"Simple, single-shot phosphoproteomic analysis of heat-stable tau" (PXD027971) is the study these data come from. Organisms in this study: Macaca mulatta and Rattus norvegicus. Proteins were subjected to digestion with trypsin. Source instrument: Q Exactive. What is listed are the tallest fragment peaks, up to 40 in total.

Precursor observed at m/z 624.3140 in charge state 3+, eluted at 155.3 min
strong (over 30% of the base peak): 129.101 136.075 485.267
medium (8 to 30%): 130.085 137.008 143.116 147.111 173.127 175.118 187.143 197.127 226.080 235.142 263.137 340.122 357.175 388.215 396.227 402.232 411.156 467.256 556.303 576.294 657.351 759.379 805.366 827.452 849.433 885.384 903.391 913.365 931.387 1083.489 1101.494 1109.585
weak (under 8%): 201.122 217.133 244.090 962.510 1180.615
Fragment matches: none made
Proposed peptide: unidentified
Observed mass: 1869.920 Da